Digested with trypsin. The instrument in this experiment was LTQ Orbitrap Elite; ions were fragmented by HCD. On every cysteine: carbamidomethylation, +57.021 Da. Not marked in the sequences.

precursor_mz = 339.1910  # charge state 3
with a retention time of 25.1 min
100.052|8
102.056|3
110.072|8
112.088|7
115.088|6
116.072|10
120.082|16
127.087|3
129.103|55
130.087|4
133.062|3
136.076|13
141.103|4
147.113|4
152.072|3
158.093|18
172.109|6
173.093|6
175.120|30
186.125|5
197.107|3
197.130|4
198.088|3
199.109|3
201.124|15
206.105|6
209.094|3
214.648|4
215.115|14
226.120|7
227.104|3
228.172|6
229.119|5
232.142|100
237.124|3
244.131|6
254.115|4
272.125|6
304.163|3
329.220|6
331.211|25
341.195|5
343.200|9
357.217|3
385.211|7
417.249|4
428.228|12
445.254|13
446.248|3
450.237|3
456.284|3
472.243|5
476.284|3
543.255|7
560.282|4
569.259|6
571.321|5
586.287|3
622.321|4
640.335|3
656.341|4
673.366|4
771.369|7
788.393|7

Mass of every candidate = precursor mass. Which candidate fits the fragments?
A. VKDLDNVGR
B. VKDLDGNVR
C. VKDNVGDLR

Option: A; peptide: VKDLDNVGR. b and y ions matched to peaks: 10 for A, 8 for B and 6 for C.

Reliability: confident, 99%
Interpreted peaks: {"175.12": "y1", "232.14": "y2", "331.21": "y3", "445.25": "y4", "560.28": "y5", "673.37": "y6", "788.39": "y7", "228.17": "b2", "343.20": "b3", "456.28": "b4", "158.09": "y1-NH3", "215.12": "y2-NH3", "428.23": "y4-NH3", "543.26": "y5-NH3", "656.34": "y6-NH3", "771.37": "y7-NH3", "450.24": "y8-NH3++", "201.12": "DL-CO internal", "229.12": "DL internal", "244.13": "KD internal", "357.22": "KDL internal", "472.24": "KDLD internal", "112.09": "imm R-NH3"}